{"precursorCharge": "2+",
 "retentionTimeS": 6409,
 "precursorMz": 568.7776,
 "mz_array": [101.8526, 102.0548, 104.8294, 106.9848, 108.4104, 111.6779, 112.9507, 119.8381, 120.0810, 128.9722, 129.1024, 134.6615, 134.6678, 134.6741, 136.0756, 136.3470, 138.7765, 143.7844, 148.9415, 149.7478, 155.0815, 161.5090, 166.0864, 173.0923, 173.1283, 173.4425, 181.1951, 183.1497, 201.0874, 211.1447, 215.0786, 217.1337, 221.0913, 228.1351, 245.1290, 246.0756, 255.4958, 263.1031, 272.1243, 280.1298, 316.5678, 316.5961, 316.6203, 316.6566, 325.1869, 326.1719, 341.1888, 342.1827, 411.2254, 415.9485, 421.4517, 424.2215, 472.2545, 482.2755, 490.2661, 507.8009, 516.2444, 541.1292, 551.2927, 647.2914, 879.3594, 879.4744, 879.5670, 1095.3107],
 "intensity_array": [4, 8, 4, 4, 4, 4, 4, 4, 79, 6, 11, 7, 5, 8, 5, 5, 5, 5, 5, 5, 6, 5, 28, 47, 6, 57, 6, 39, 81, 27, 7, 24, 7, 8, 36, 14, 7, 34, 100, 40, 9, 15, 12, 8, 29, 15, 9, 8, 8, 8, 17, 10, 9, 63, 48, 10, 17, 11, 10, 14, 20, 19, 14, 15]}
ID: AEAMPFPLNF
Confidence: 99%
Formula: C54H77N11O14S | Theoretical neutral mass: 1135.5372 Da | Matched intensity: 57% | Bonds covered: 5 of 9 | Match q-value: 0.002 | Protein's organism: Homo sapiens | Precursor neutral mass: 1135.541 Da | Residues whose order the peaks leave open: A1-E2, M4-F6, P7-L8
Fragment assignments: y1 at 166.0864, y2 at 280.1298, y4 at 490.2661, b2 at 201.0874, b3 at 272.1243, b6 at 647.2914, y2-17 at 263.1031, y4-18 at 472.2545, a2 at 173.0923, int. PL-28 at 183.1497, int. PL at 211.1447, int. PF-28 at 217.1337, int. LN at 228.1351, int. PF at 245.1290, int. PLN at 325.1869, int. PFP at 342.1827, imm. E at 102.0548, imm. F at 120.0810

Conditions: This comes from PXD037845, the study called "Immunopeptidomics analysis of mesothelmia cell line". Organism: Homo sapiens. The peptides were measured without protease digestion. Spectrometer: Orbitrap Fusion.